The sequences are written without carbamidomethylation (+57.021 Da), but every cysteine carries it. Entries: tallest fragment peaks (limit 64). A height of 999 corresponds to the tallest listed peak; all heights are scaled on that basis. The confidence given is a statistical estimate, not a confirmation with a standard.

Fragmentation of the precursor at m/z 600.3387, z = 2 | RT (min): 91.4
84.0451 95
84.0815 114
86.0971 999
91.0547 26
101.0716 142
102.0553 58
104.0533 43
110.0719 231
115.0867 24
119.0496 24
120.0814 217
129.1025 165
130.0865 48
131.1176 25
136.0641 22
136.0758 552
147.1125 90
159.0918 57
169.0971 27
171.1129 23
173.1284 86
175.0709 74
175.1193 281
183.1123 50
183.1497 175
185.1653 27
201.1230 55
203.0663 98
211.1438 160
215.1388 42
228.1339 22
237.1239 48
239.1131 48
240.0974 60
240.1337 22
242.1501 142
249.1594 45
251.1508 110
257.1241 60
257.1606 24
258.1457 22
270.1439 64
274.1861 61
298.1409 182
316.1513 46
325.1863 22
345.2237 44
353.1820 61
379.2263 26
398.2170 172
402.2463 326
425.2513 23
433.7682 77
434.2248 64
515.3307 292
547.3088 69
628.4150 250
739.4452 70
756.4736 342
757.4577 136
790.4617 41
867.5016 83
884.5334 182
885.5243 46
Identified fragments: 86.10 [immonium L/I]; 756.47 [y7]; 402.25 [y4]; 515.33 [y5]; 175.12 [y1]; 628.42 [y6]; 884.53 [y8]; 298.14 [b3-H2O]; 242.15 [internal LQ]; 101.07 [immonium Q]; 203.07 [b2]; 84.05 [immonium Q-NH3]; 173.13 [internal SL-CO]; 867.50 [y8-NH3]; 175.07 [a2]; 739.45 [y7-NH3]; 274.19 [y2]; 257.12 [internal QQ]; 201.12 [internal SL]; 183.11 [internal SL-H2O]; 316.15 [b3]; 345.22 [y3]; 257.16 [y2-NH3]; 171.11 [internal LG]; 228.13 [internal GAV]
First choice: DSLQQLLGAVR
How sure: 0.99
Modified residues: none
Calculated monoisotopic mass: 1198.6670 Da
Share of listed intensity explained: 55%
Cleavages seen: 9 of 10
Organism: Felis catus
Order not fixed by the main ion series: D1-S2

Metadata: The sample comes from Felis catus. Recorded for this sample: material: brain tissue; health: healthy. Enzyme used for proteolysis: trypsin. Fragmentation: HCD; instrument: Q Exactive HF.